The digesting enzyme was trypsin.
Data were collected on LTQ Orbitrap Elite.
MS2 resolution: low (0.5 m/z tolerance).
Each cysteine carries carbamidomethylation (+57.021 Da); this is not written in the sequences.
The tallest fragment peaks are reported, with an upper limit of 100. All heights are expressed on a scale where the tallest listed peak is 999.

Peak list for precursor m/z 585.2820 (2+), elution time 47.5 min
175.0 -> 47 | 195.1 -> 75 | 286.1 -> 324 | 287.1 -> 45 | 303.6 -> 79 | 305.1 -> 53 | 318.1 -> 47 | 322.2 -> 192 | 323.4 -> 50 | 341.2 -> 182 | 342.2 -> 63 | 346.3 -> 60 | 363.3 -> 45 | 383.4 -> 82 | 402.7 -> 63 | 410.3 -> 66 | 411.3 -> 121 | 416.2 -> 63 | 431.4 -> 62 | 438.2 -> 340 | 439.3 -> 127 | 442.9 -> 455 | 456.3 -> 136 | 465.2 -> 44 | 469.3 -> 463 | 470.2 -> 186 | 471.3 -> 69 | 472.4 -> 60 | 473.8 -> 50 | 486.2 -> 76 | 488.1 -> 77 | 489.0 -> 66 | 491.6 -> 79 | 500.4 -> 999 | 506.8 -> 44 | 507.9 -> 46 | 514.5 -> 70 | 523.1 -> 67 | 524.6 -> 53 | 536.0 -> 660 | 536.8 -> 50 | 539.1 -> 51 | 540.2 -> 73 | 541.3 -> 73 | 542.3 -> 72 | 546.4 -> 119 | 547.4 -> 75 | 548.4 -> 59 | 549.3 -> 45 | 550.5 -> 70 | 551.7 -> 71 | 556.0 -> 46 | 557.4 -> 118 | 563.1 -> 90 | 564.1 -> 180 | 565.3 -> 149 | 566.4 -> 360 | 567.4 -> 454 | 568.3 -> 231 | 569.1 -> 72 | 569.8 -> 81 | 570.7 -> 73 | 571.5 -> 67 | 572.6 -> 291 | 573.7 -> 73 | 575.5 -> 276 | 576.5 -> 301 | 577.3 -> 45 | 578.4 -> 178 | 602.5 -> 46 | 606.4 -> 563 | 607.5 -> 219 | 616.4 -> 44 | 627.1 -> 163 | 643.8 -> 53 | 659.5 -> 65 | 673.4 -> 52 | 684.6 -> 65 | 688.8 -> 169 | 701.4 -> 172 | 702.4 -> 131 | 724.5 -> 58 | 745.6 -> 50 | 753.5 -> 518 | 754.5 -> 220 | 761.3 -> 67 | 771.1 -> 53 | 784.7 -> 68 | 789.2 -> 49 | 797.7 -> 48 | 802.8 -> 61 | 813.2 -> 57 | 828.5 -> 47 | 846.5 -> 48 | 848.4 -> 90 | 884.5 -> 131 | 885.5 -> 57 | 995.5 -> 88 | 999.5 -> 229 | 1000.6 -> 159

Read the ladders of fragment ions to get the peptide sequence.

Given a precursor m/z of 585.2820 and a charge of 2+, the neutral mass equals 1168.549 Da.

y series, C-terminal residue first, counted from water plus a proton (19.018):
y2 322.2: +303.2 = a gap, perhaps F + R, or M(+15.99) + R
y3 469.3: +147.1 = F
y4 606.4: +137.1 = H
y5 753.5: +147.1 = F
y6 884.5: +131.0 = M
y7 999.5: +115.0 = D
The whole peptide (MH+) lies 170.1 above the last y ion, matching a gap, perhaps A + V, or G + L/I

Here is the b series, read from the N-terminus and starting from a proton (1.007):
b(n) 286.1: +285.1 = a gap, perhaps E + R, or V + W
b(n) 701.4: +415.3 = a stretch that the mass alone does not identify
b(n) 848.4: +147.0 = F
b(n) 995.5: +147.1 = F
From: last b ion; to: whole peptide (MH+ - H2O); difference: 156.0 = R

Together the steps give [170.1 Da]DMFHFFR, with each open stretch written as its mass.

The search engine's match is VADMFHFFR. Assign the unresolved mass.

VA weighs 170.106, for the gap of 170.1.
Total: 1168.549 Da calculated, 1168.549 Da from the precursor.

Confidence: almost certain
Peak labels: y2 +FR (322.2), y3 +F (469.3), y4 +H (606.4), y5 +F (753.5), y6 +M (884.5), y6++ (442.9), y7 +D (999.5), y7++ (500.4), y8++ +A (536.0), b3 +VAD (286.1), b6 +MFH (701.4), b7 +F (848.4), b8 +F (995.5), b5-H2O (546.4), prec-H2O++ (576.5), y3 iso1 (470.2), y4 iso1 (607.5), y5 iso1 (754.5), y6 iso1 (885.5), y7 iso1 (1000.6)